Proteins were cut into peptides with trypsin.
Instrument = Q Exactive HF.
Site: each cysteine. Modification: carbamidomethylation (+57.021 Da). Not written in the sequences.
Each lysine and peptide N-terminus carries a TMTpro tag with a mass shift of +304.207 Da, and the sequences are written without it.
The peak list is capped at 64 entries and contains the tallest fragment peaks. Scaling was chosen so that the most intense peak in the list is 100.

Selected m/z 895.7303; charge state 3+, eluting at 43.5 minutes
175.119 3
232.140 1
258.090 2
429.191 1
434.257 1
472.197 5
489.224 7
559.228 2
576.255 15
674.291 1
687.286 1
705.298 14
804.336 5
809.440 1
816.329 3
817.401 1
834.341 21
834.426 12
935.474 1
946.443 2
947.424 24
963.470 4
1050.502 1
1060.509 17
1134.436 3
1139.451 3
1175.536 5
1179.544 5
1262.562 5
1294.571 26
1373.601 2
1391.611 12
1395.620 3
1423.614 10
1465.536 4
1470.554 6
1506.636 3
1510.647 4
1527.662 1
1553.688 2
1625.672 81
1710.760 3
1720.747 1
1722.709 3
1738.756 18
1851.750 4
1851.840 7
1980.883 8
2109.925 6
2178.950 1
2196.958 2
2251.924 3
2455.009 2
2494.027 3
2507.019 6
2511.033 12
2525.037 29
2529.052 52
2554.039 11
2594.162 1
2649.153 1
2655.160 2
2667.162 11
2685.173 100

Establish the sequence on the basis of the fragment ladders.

The neutral mass of the precursor (m/z 895.7303, 3+) is 2684.169 Da.

y ladder, read from the C-terminal end, beginning with water plus a proton (19.018):
y1 175.119: +156.101 = R
y2 232.140: +57.021 = G
y4 489.224: +257.084 = perhaps C(+57.02) + P, or E + Q (order unknown)
y5 576.255: +87.031 = S
y6 705.298: +129.043 = E
y7 834.341: +129.043 = E
y8 947.424: +113.083 = L/I
y9 1060.509: +113.085 = L/I
y10 1175.536: +115.027 = D
y11 1262.562: +87.026 = S
y12 1391.611: +129.049 = E
y13 1506.636: +115.025 = D
y15 1722.709: +216.073 = perhaps D + T, or E + S (order unknown)
y16 1851.750: +129.041 = E
y? 2251.924: +400.174 = an unassigned stretch
Between the last y ion and the whole peptide (MH+): 433.25 = E with the terminal +304.21

b series | from N-terminus | start H+ (1.007):
b1 434.257: +433.250 = E with the terminal +304.21
b? 834.426: +400.169 = an unassigned stretch
b? 963.470: +129.044 = E
b? 1050.502: +87.032 = S
b? 1179.544: +129.042 = E
b? 1294.571: +115.027 = D
b? 1423.614: +129.043 = E
b? 1510.647: +87.033 = S
b? 1625.672: +115.025 = D
b? 1738.756: +113.084 = L/I
b? 1851.840: +113.084 = L/I
b? 1980.883: +129.043 = E
b? 2109.925: +129.042 = E
b? 2196.958: +87.033 = S

Sequence with mass gaps: E(400.169 Da)ESEDESDLLEES(257.084 Da)GR. L = Leu or Ile.

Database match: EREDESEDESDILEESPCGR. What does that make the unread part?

The gap of 400.169 is RED, calculated 400.171.
The gap of 257.084 is PC[Carbamidomethyl], calculated 257.083.
Whole peptide: calculated 2684.168 Da, measured 2684.169.

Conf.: 99%
Marked peaks: {"2685.17": "prec", "1625.67": "b11", "1294.57": "b8", "947.42": "y8", "834.34": "y7", "1738.76": "b12", "1060.51": "y9", "576.26": "y5", "705.30": "y6", "1391.61": "y12", "834.43": "b4", "1423.61": "b9", "1980.88": "b14", "489.22": "y4", "1851.84": "b13", "2109.93": "b15", "1179.54": "b7", "1175.54": "y10", "472.20": "y4-NH3", "804.34": "b11-H2O++", "1262.56": "y11", "1510.65": "b10", "1851.75": "y16", "963.47": "b5", "1506.64": "y13", "1395.62": "a9", "2251.92": "y19", "1710.76": "a12", "175.12": "y1", "2494.03": "b19-NH3", "816.33": "y7-H2O", "1722.71": "y15", "258.09": "int(PC)", "1373.60": "y12-H2O", "2196.96": "b16", "946.44": "b5-NH3", "559.23": "y5-NH3", "232.14": "y2", "817.40": "b4-NH3", "2178.95": "b16-H2O", "687.29": "y6-H2O", "1050.50": "b6", "935.47": "a5", "434.26": "b1", "1720.75": "b12-H2O"}